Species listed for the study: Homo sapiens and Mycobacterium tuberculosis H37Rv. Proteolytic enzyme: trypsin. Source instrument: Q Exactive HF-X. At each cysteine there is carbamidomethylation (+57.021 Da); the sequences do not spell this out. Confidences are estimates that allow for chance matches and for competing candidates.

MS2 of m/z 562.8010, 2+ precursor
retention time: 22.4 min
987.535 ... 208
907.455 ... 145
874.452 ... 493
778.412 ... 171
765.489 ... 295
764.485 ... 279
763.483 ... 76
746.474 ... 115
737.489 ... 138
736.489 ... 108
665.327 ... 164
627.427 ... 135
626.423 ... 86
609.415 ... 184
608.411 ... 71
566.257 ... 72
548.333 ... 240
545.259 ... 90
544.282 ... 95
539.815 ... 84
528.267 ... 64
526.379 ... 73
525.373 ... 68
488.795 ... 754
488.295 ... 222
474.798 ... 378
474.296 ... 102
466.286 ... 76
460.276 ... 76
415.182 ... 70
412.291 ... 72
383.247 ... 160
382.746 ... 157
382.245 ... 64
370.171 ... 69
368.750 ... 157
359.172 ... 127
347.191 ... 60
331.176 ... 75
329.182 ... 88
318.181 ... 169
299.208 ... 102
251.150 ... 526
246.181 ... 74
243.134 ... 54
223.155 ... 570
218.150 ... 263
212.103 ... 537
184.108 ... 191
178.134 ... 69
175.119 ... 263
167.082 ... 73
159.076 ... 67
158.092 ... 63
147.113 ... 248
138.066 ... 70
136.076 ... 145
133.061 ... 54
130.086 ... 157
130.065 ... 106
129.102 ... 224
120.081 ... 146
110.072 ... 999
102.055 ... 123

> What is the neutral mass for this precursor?
1123.587 Da, obtained as 2 × (m/z − 1.00728).

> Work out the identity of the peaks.
y1 at 147.113, y2 at 218.150, y3 at 347.191, y4 at 460.276, y8 at 874.452, y9 at 987.535, b2 at 251.150, b5 at 566.257, b6 at 665.327, b7 at 778.412, b8 at 907.455, y1-H2O at 129.102, y1-NH3 at 130.086, y3-H2O at 329.182, a2 at 223.155, int GEEV at 415.182, immonium E at 102.055, immonium H at 110.072

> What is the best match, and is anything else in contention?
HLGEEVLEAK (0.99)

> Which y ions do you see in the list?
y1, y2, y3, y4, y8 and y9.

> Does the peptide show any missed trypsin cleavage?
Zero.

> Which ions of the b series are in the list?
b2, b5, b6, b7 and b8.